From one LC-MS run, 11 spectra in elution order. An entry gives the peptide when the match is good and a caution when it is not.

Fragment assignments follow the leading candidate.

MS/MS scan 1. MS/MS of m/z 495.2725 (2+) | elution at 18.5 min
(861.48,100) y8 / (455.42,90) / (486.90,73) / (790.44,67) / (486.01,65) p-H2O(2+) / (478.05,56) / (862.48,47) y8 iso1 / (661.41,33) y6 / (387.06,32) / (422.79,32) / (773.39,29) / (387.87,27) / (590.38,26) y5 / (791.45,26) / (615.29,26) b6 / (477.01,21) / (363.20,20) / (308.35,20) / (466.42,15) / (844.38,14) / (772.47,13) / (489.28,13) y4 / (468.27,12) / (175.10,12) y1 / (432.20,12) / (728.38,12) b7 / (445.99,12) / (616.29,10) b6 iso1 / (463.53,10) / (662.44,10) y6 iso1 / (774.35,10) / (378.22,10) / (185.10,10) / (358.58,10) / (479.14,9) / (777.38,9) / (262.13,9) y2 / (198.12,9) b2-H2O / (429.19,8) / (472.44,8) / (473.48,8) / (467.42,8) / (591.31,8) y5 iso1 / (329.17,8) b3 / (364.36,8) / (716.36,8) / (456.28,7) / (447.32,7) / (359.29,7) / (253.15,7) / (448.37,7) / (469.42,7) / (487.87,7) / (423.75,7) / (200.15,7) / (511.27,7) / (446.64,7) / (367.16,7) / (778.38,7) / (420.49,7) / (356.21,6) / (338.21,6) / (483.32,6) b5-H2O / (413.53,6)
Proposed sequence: QSIATNLSR
Probability: 0.99
Mods: none
Order taken from the database: S2-I3

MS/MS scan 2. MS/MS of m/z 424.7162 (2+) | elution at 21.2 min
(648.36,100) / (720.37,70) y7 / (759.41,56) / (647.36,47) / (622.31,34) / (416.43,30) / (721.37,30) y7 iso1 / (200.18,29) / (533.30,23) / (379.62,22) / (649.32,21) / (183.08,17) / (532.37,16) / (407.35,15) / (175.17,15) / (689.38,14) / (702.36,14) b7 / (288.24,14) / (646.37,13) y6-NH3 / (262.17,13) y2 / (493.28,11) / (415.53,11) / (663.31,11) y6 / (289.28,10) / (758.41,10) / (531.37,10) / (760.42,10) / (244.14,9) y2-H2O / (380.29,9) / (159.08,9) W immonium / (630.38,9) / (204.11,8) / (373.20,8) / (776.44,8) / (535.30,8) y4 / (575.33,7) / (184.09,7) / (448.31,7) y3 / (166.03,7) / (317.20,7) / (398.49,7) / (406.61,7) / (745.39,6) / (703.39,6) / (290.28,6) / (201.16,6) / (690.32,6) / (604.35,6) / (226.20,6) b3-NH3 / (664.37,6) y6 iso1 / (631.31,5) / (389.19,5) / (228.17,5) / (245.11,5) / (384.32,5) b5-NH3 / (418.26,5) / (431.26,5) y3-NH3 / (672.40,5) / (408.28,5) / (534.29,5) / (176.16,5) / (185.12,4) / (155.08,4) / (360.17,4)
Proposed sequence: KGGASWDK
Probability: 0.95
Mods: none
Order taken from the database: G3-A4

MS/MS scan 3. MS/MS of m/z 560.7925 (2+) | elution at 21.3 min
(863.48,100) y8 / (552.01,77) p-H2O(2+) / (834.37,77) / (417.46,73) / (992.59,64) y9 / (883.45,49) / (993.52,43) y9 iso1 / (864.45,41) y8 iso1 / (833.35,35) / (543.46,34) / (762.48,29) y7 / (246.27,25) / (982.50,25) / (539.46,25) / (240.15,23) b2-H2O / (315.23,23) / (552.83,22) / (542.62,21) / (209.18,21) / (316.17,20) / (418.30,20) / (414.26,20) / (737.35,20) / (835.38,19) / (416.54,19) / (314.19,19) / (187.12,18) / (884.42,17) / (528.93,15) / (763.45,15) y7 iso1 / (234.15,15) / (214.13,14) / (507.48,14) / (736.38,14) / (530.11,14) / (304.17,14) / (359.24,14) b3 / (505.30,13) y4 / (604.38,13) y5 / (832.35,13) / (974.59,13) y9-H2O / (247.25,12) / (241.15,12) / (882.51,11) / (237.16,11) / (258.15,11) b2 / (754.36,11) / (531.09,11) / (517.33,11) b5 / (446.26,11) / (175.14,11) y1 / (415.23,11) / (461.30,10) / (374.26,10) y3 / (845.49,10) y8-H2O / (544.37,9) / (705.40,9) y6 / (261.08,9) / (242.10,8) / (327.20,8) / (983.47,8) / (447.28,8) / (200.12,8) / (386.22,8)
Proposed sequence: KETGTVMAQR
Probability: 0.99
Mods: none
Order taken from the database: A8-Q9

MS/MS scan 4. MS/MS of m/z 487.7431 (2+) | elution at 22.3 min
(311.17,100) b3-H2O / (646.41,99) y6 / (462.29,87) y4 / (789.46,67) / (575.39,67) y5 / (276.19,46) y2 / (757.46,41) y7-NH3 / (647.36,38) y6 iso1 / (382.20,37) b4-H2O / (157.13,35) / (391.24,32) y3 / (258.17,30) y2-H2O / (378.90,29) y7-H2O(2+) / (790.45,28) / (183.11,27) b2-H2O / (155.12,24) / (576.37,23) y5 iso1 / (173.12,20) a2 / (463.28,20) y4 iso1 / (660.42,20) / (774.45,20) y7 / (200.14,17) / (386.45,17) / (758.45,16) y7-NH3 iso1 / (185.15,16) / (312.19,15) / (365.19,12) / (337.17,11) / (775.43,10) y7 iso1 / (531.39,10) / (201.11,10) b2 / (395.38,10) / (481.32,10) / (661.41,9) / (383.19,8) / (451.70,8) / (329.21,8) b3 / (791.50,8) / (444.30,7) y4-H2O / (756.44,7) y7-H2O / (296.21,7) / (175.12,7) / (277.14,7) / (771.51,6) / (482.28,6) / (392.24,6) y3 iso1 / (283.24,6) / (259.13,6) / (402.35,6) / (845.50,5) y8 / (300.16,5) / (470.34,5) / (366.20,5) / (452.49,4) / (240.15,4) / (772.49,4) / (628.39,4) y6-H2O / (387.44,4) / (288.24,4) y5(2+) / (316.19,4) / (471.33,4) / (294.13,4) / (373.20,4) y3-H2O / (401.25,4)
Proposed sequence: EAQALADEK
Probability: 0.99
Mods: none
Order taken from the database: E8-K9

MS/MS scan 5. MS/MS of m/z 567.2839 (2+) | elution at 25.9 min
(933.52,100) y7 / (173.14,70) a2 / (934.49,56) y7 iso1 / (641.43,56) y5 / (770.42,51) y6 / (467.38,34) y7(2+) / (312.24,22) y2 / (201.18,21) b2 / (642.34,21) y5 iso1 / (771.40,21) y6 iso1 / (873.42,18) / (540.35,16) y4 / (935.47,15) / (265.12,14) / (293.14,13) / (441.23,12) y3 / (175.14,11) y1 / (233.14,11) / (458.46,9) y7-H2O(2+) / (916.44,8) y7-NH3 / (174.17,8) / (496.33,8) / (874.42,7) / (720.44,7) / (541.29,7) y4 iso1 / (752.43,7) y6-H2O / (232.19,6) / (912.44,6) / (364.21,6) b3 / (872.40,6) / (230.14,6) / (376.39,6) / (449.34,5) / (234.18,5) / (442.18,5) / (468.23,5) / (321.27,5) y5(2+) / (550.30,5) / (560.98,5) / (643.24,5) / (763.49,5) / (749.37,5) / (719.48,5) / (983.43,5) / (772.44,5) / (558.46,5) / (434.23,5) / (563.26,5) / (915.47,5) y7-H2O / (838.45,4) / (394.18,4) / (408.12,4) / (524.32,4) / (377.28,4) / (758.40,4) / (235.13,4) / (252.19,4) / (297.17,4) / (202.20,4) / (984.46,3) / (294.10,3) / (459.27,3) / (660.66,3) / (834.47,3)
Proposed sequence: SIYETVEHR
Probability: 0.98
Mods: none
Order taken from the database: S1-I2

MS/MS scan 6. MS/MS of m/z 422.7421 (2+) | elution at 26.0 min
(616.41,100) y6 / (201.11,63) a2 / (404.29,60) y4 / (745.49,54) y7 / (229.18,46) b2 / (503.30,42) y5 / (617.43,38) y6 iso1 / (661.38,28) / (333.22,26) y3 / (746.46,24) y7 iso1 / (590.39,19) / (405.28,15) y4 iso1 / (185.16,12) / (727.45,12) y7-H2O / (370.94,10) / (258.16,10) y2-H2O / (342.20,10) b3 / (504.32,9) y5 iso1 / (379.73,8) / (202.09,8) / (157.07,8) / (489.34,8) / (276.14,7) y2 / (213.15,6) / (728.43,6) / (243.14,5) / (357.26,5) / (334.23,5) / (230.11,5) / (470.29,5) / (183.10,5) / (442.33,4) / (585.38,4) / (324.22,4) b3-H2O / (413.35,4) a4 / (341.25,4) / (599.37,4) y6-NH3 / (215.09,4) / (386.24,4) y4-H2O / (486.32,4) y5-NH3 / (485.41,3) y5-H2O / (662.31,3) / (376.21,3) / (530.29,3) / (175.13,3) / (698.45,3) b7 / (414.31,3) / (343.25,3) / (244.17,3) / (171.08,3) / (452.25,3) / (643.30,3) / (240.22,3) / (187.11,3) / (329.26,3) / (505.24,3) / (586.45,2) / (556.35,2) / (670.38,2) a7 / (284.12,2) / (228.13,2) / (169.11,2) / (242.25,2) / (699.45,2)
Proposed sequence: VELVAGEK
Probability: 0.99
Mods: none
Order taken from the database: none

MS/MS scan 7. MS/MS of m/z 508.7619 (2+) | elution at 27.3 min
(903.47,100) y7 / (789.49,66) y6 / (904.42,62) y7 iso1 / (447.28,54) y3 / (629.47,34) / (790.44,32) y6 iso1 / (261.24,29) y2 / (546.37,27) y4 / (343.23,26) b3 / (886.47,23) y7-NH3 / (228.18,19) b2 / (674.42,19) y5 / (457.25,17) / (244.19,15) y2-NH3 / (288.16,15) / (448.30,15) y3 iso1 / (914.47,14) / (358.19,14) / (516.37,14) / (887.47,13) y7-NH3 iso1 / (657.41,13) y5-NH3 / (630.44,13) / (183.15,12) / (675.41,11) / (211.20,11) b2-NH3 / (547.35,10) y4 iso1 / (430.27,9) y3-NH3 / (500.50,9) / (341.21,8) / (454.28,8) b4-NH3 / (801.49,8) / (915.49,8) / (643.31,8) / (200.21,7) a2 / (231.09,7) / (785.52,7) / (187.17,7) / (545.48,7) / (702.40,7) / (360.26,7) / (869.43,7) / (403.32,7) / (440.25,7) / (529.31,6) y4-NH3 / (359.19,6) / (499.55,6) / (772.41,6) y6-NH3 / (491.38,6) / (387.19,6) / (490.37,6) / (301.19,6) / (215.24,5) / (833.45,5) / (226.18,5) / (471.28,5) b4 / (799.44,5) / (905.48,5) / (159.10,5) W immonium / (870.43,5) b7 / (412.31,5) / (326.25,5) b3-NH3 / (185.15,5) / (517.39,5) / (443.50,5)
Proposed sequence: INDQVWNK
Probability: 0.99
Mods: none
Order taken from the database: none

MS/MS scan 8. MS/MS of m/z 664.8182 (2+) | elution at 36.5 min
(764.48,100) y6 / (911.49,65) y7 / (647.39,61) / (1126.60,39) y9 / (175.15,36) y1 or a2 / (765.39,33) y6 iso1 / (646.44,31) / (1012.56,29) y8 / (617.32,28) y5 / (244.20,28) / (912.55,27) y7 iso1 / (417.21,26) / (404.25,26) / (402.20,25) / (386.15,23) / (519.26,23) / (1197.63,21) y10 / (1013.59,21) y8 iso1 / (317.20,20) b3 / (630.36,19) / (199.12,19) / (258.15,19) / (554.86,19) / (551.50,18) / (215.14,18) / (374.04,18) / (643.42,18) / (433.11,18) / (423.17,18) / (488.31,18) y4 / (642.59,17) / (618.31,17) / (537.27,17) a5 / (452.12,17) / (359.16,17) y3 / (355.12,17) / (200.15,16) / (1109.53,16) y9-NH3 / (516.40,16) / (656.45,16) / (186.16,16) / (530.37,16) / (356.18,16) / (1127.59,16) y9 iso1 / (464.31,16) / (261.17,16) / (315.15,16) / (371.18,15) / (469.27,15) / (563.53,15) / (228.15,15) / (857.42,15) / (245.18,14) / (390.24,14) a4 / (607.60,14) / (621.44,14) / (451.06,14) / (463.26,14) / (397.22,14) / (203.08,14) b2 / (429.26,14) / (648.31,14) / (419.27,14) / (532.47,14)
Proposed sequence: MANTFFEEAIR
Probability: 0.99
Mods: none
Order taken from the database: A9-R11

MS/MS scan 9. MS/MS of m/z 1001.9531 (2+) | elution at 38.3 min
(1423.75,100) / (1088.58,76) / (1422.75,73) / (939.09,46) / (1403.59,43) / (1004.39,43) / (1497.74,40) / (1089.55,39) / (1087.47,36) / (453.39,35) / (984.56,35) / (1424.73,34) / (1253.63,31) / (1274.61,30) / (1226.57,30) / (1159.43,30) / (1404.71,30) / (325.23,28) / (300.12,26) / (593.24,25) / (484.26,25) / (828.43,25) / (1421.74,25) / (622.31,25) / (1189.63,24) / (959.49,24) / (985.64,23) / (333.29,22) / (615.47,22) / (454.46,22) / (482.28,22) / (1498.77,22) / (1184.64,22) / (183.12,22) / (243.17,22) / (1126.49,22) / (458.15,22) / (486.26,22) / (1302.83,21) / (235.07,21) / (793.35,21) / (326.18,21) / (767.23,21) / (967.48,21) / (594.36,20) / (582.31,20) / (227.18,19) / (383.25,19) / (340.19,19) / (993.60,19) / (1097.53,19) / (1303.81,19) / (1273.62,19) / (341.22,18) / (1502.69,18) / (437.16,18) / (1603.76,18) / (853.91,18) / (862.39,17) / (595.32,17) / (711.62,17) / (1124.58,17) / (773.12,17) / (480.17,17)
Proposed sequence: not identified

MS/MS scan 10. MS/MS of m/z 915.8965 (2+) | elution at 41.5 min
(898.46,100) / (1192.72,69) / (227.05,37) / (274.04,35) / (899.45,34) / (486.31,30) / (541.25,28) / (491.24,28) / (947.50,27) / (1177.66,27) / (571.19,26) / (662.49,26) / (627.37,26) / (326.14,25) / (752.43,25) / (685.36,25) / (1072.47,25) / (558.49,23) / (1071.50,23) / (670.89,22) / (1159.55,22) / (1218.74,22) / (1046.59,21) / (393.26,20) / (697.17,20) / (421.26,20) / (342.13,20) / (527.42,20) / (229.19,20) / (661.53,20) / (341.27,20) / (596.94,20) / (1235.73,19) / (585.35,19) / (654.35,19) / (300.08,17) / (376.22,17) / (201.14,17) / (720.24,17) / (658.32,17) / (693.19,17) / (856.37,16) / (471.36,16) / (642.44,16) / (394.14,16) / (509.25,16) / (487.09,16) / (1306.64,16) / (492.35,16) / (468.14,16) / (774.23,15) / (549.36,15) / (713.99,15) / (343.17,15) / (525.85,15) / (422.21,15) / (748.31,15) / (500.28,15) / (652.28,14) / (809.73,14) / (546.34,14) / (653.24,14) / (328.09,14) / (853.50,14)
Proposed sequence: unidentified

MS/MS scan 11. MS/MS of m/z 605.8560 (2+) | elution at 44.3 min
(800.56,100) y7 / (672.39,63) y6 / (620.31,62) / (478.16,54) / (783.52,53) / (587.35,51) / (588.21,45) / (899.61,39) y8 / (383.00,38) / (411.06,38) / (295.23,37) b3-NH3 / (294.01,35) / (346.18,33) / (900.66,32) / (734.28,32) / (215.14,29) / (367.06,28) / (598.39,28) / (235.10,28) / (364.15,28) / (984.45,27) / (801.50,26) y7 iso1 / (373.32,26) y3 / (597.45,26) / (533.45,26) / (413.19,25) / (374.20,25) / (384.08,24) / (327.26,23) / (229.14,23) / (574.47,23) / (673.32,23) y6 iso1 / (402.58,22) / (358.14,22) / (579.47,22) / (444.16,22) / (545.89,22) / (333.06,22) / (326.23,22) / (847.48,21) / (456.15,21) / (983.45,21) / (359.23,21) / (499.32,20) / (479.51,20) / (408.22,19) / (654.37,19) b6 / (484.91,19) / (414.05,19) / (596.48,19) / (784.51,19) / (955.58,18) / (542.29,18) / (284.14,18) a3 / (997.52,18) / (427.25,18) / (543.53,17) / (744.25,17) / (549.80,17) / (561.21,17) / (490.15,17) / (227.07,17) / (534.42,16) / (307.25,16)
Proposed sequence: [Gln->pyro-Glu]-QSIVQDIALLK
Probability: 0.70
Alternative assignments: something else (confidence 0.30)

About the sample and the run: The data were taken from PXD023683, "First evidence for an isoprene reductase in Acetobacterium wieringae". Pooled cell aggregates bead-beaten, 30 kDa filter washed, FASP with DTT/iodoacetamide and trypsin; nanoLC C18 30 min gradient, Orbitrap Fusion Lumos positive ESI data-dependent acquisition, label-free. The protein sample was treated with trypsin for digestion. Tandem mass spectra were obtained on Orbitrap Fusion Lumos by means of HCD fragmentation. Low-resolution MS/MS; allow 0.5 m/z on fragment masses.